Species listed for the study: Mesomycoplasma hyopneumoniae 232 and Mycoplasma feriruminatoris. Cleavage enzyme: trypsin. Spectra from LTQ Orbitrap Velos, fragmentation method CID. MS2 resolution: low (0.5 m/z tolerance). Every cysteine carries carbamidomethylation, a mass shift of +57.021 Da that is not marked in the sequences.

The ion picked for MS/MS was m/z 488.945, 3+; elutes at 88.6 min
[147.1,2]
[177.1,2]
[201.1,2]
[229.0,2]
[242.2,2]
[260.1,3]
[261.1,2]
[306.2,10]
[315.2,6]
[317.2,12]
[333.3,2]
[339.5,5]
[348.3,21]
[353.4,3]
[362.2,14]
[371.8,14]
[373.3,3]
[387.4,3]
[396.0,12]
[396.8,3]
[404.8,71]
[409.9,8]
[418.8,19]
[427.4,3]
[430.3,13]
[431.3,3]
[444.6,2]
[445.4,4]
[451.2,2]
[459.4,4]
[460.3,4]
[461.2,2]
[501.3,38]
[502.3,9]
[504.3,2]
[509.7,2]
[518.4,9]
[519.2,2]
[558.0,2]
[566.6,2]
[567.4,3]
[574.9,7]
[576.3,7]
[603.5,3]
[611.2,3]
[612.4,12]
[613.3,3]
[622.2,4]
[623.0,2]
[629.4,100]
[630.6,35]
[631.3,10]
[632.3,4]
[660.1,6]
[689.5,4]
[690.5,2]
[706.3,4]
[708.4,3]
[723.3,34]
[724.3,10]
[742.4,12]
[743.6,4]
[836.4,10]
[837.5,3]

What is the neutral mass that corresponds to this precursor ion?
1463.813 Da, the result of (m/z minus 1.00728) times 3.

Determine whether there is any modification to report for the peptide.
None.

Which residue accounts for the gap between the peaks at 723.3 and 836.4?
The gap amounts to 113.1; the matching residue is leucine or isoleucine (L/I) at residue mass 113.1.

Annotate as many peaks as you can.
y1+ +K at 147.1, y2+ +L at 260.1, y3+ +G at 317.2, y4+ +L at 430.3, y5+ +A at 501.3, y6+ +Q at 629.4, y7+ +I at 742.4, y7++ at 371.8, y8++ +F at 445.4, b3+ +GFK at 333.3, b5+ +QD at 576.3, b6+ +F at 723.3, b6++ at 362.2, b7+ +I at 836.4, b7++ at 418.8, b9++ +QA at 518.4, b10++ +L at 574.9, y2-H2O+ at 242.2, y6-NH3+ at 612.4, b7-H2O++ at 409.9, a2+ at 177.1, y4+ isotope at 431.3, y5+ isotope at 502.3, y6-NH3+ isotope at 613.3, y6+ isotope at 630.6, b6+ isotope at 724.3, y7+ isotope at 743.6, b7+ isotope at 837.5

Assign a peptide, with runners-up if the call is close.
GFKQDFIQALGLK [0.99]